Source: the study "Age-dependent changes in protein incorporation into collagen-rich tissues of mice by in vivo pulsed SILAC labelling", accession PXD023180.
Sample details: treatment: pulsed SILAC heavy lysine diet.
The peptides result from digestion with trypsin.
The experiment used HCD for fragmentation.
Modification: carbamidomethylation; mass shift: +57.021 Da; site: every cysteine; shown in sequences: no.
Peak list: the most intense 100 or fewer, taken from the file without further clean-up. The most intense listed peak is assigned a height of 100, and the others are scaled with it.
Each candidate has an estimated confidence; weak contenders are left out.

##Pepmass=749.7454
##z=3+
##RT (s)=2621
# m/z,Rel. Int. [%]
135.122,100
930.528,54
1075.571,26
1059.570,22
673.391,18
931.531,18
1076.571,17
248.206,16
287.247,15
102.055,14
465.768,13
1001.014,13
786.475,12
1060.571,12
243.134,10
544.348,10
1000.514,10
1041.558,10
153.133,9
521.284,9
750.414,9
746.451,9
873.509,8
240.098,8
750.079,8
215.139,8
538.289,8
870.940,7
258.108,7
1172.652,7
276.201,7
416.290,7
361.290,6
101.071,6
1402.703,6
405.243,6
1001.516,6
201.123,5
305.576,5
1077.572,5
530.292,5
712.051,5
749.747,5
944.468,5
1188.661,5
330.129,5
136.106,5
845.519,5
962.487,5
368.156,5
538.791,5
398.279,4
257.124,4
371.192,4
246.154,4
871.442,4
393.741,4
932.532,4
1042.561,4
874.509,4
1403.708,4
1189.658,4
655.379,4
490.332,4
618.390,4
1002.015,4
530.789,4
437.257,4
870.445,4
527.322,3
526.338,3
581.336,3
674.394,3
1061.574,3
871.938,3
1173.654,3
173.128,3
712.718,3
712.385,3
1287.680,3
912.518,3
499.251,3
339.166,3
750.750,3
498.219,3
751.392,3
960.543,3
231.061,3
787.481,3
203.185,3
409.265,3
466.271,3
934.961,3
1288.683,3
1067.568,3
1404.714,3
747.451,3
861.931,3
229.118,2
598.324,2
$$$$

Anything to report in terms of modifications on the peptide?
Yes, it is modified: a heavy SILAC label on K2, a heavy SILAC label on K18 and a heavy SILAC label on K19.

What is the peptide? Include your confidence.
IK(+6)LEQQVDDLEGSLEQEK(+6)K(+6)
Match confidence: confident, 99%

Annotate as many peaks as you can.
153.13: y1, 287.25: y2, 416.29: y3, 544.35: y4, 673.39: y5, 786.48: y6, 393.74: y6++, 873.51: y7, 437.26: y7++, 930.53: y8, 465.77: y8++, 1059.57: y9, 530.29: y9++, 1172.65: y10, 1287.68: y11, 1402.70: y12, 751.39: y13++, 1000.51: y17++, 1067.57: y18++, 712.05: y18+++, 248.21: b2, 361.29: b3, 490.33: b4, 618.39: b5, 746.45: b6, 845.52: b7, 960.54: b8, 1075.57: b9, 538.29: b9++, 1188.66: b10, 135.12: y1-H2O, 136.11: y1-NH3, 398.28: y3-H2O, 526.34: y4-H2O, 527.32: y4-NH3, 655.38: y5-H2O, 912.52: y8-H2O, 1041.56: y9-H2O, 521.28: y9-H2O++, 870.45: y15-H2O++, 870.94: y15-NH3++, 934.96: y16-H2O++, 749.75: parent+++, 173.13: internal SL-CO, 201.12: internal SL, 215.14: internal LE-CO, 229.12: internal DL, 231.06: internal DD, 240.10: internal EQ-H2O, 243.13: internal LE, 257.12: internal QQ, 258.11: internal EQ, 330.13: internal VDD, 371.19: internal LEQ, 499.25: internal LEQQ, 101.07: imm(Q), 102.06: imm(E), 466.27: y8++ isotope, 530.79: y9++ isotope, 538.79: b9++ isotope, 674.39: y5 isotope, 712.39: y18+++ isotope, 712.72: y18+++ 2nd isotope, 747.45: b6 isotope, 750.08: parent+++ isotope, 750.41: parent+++ 2nd isotope, 750.75: parent+++ 3rd isotope, 787.48: y6 isotope, 871.44: y15-NH3++ isotope, 871.94: y15-NH3++ 2nd isotope, 874.51: y7 isotope, 931.53: y8 isotope, 932.53: y8 2nd isotope, 1001.01: y17++ isotope, 1001.52: y17++ 2nd isotope, 1002.02: y17++ 3rd isotope, 1042.56: y9-H2O isotope, 1060.57: y9 isotope, 1061.57: y9 2nd isotope, 1076.57: b9 isotope, 1077.57: b9 2nd isotope, 1173.65: y10 isotope, 1189.66: b10 isotope, 1288.68: y11 isotope, 1403.71: y12 isotope, 1404.71: y12 2nd isotope